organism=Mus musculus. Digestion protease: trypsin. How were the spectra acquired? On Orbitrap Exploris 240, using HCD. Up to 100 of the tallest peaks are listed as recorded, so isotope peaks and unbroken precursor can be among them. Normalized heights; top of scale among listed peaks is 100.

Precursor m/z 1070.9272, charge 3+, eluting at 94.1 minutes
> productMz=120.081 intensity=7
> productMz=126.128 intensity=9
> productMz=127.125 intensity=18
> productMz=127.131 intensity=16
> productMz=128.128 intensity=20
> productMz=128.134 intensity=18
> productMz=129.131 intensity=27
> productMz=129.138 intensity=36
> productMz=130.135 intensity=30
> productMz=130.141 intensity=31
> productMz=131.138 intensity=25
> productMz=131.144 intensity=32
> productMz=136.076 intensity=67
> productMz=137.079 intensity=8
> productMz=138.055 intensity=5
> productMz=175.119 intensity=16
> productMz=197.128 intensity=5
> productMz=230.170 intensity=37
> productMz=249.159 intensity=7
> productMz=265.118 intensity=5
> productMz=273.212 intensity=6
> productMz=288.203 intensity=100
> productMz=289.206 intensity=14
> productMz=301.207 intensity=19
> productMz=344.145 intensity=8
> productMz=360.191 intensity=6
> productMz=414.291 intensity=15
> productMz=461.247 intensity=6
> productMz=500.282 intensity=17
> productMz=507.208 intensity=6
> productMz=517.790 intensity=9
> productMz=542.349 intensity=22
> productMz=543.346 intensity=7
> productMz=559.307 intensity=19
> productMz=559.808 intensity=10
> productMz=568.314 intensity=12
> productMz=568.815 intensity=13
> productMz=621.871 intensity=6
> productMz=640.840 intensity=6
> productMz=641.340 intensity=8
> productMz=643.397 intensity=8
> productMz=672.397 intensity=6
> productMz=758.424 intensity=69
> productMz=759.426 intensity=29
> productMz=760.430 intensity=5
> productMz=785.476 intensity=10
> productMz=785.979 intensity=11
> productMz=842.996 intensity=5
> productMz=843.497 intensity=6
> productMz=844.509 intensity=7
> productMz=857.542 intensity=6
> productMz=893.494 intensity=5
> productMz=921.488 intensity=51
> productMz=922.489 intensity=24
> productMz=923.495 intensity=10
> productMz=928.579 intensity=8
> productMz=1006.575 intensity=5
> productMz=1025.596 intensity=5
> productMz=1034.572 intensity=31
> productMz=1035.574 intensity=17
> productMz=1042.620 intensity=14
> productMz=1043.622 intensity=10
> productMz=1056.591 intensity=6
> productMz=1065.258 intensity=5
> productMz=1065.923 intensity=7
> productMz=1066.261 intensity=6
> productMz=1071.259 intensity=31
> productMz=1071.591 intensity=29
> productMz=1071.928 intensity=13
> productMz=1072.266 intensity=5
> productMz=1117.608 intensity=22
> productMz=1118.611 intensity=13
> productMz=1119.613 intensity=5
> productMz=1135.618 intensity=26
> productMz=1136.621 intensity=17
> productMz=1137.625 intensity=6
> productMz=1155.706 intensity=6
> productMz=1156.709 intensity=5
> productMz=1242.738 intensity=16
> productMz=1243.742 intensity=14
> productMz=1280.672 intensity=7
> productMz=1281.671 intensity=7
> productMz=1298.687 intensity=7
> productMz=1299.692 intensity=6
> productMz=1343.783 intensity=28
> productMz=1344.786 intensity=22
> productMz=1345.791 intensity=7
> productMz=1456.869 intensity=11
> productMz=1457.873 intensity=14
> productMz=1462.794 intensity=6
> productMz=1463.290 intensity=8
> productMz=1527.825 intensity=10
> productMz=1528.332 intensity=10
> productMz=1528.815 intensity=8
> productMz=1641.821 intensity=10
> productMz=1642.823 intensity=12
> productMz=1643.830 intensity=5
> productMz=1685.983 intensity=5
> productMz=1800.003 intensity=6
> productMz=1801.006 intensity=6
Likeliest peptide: [+229.1629]-ALQTDYITYIDDLLTSINAK[+229.1629]PDLR (confidence 0.99)
Mods: a TMT 6/10/11-plex tag on the N-terminus and a TMT 6/10/11-plex tag on K20 | Monoisotopic mass: 3209.7589 Da | Error: +0.3 ppm | Explained intensity: 82% | Cleavages seen: 22 of 23 | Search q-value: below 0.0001 | From protein: Flavin-containing monooxygenase 1 (Fmo1, P50285) | Species: Mus musculus | Order taken from the database: P21-D22
Ion assignments: 126.128: tag reporter | 127.125: tag reporter | 127.131: tag reporter | 128.128: tag reporter | 128.134: tag reporter | 129.131: tag reporter | 129.138: tag reporter | 130.135: tag reporter | 130.141: tag reporter | 131.138: tag reporter | 131.144: tag reporter | 136.076: imm Y | 137.079: imm Y M+1 | 175.119: y1+ | 230.170: whole tag | 265.118: int(TY) | 273.212: a1+ | 288.203: y2+ | 289.206: y2+ M+1 | 301.207: b1+ | 344.145: int(IDD) | 414.291: b2+ | 500.282: y4+ | 507.208: int(YIDD) | 542.349: b3+ | 543.346: int(NAK[+229.1629]) | 621.871: y9++ | 643.397: b4+ | 672.397: y10++ | 758.424: b5+ | 759.426: b5+ M+1 | 760.430: b5+ M+2 | 785.476: y12++ | 785.979: y12++ M+1 | 842.996: y13++ | 843.497: y13++ M+1 | 857.542: y5+ | 893.494: a6+ | 921.488: b6+ | 922.489: b6+ M+1 | 923.495: b6+ M+2 | 928.579: y6+ | 1006.575: a7+ | 1025.596: y7-NH3+ | 1034.572: b7+ | 1035.574: b7+ M+1 | 1042.620: y7+ | 1043.622: y7+ M+1 | 1065.258: precursor-NH3+++ | 1117.608: b8-H2O+ | 1118.611: b8-H2O+ M+1 | 1119.613: b8-H2O+ M+2 | 1135.618: b8+ | 1136.621: b8+ M+1 | 1137.625: b8+ M+2 | 1155.706: y8+ | 1156.709: y8+ M+1 | 1242.738: y9+ | 1243.742: y9+ M+1 | 1280.672: b9-H2O+ | 1281.671: b9-H2O+ M+1 | 1298.687: b9+ | 1299.692: b9+ M+1 | 1343.783: y10+ | 1344.786: y10+ M+1 | 1345.791: y10+ M+2 | 1456.869: y11+ | 1457.873: y11+ M+1 | 1641.821: b12+ | 1642.823: b12+ M+1 | 1643.830: b12+ M+2 | 1800.003: y14+ | 1801.006: y14+ M+1